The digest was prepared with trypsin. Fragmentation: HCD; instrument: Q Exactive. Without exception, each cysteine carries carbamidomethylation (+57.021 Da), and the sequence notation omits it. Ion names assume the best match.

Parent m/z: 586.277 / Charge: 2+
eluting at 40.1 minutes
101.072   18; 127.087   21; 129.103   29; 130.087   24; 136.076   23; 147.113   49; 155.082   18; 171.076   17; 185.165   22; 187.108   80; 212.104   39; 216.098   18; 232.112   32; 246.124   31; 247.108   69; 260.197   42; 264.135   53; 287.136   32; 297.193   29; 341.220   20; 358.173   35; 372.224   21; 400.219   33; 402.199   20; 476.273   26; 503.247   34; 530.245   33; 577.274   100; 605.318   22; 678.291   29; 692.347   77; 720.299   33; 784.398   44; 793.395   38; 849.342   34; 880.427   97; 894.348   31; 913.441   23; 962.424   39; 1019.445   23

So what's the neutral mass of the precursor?
1170.539 Da = 2 × (m/z − 1.00728).

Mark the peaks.
147.113 [y1], 260.197 [y2], 476.273 [y4], 605.318 [y5], 692.347 [y6], 793.395 [y7], 880.427 [y8], 129.103 [y1-H2O], 130.087 [y1-NH3], 894.348 [b8-H2O], 101.072 [a1], 264.135 [a2], 577.274 [precursor-H2O(2+)], 136.076 [Y immonium]

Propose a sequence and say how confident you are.
QYSTSESEIK (99%)

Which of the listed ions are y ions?
y1, y2, y4, y5, y6, y7 and y8.